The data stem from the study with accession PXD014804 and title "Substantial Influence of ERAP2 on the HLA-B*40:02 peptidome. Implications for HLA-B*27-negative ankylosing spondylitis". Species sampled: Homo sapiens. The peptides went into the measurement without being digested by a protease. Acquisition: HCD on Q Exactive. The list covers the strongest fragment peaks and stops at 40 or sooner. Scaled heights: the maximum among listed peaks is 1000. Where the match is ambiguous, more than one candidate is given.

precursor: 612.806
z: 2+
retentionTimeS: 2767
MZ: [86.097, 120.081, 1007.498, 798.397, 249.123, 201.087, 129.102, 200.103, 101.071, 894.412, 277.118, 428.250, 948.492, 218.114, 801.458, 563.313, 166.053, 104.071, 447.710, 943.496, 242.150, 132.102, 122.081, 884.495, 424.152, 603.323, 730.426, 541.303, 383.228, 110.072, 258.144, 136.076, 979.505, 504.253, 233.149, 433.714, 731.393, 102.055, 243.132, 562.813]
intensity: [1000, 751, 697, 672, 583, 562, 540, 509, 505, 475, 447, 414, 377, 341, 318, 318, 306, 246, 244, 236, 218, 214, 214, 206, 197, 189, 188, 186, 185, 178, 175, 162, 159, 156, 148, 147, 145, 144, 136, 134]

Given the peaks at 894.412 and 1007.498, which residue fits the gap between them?
The gap equals 113.086 and corresponds to leucine or isoleucine (L/I), which has a residue mass of 113.084.

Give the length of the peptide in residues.
It contains 11 residues.

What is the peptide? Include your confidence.
FEM[Oxidation]ATRAALQA 99%

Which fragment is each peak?
86.097 -> L/I immonium, 101.071 -> Q immonium, 102.055 -> E immonium, 120.081 -> F immonium, 200.103 -> y2-H2O, 201.087 -> y2-NH3, 218.114 -> y2, 242.150 -> LQ internal, 249.123 -> a2, 277.118 -> b2, 424.152 -> b3, 447.710 -> b8²⁺, 504.253 -> b9²⁺, 730.426 -> y7, 801.458 -> y8, 884.495 -> y9-CH4SO, 894.412 -> b8, 943.496 -> b9-CH4SO, 948.492 -> y9, 979.505 -> a9, 1007.498 -> b9

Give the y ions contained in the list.
y2, y7, y8 and y9.

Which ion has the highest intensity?
m/z 86.097 corresponds to L/I immonium, i.e. the immonium ion of leucine or isoleucine.

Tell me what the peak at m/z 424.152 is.
m/z 424.152 represents b3, namely the first 3 residues (FEM), charge 1+.

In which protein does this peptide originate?
Transforming protein RhoA (RHOA, P61586), residues 171 to 181.